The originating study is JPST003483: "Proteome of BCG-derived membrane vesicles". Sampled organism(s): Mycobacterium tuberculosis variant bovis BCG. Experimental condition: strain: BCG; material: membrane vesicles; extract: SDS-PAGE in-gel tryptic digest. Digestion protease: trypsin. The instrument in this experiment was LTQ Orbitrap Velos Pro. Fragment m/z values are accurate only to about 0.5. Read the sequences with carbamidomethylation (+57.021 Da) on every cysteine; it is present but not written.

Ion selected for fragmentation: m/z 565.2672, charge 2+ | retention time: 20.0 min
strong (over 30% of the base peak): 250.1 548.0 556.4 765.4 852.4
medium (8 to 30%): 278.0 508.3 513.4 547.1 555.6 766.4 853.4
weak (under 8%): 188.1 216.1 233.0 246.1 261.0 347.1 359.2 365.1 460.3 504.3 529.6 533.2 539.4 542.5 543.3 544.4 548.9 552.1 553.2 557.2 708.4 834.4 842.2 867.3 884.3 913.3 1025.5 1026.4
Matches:
1. NYSGM(ox)TTIAR [high, 99%]
Mods: oxidation on M5 | Elemental formula: C46H76N14O17S | Mass error: -3.1 ppm | Share of listed intensity explained: 73% | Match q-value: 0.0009 | Precursor neutral mass: 1128.520 Da | Stretches of unproven order: M5-T6, A9-R10
Peak labels:
- y(2), 246.1
- y(3), 359.2
- y(4), 460.3
- y(6), 708.4
- y(7), 765.4
- y(8), 852.4
- y(9)++, 508.3
- b(2), 278.0
- b(3), 365.1
- b(8), 884.3
- y(5)-H2O, 543.3
- y(8)-H2O, 834.4
- b(2)-NH3, 261.0
- b(3)-H2O, 347.1
- b(5)-NH3, 552.1
- b(8)-NH3, 867.3
- a(2), 250.1
- p-H2O++, 556.4
- y(7) isotope, 766.4
- y(8) isotope, 853.4